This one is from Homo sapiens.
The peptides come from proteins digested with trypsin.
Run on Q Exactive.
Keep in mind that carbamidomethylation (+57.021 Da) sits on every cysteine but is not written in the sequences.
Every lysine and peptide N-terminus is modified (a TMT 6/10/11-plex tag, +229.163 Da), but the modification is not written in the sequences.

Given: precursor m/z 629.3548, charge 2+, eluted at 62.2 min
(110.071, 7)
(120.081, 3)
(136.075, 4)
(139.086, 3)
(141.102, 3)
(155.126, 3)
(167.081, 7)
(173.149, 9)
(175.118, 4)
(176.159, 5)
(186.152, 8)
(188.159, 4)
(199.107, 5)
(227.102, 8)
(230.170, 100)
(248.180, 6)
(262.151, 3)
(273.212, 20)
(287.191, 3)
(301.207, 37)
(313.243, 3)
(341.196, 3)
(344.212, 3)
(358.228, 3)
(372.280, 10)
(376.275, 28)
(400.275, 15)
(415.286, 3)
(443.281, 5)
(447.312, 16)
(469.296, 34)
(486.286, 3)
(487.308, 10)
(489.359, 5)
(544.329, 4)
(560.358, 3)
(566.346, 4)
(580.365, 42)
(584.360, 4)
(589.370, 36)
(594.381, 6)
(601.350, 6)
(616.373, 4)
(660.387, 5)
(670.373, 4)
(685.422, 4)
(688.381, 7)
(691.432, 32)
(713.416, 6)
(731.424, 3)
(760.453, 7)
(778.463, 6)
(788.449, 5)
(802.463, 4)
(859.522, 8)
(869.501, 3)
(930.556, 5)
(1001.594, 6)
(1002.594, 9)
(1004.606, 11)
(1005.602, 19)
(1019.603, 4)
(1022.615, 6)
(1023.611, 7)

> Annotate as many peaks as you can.
376.275 y1 +K, 447.312 y2 +A, 594.381 y3 +F, 691.432 y4 +P, 301.207 b1 +A, 400.275 b2 +V, 760.453 y5-H3PO4, 859.522 y6-H3PO4, 469.296 b3-H3PO4, 566.346 b4-H3PO4, 713.416 b5-H3PO4, 273.212 a1, 372.280 a2, 580.365 precursor-H3PO4^2, 120.081 Imm-F, 230.170 tag ion

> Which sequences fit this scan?
AVS(+79.97)PFAK (confident)

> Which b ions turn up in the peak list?
b1 and b2.

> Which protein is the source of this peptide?
Phosphatidylinositide phosphatase SAC2 (INPP5F, Q9Y2H2), residues 1067 to 1073.

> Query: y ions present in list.
y1, y2, y3 and y4.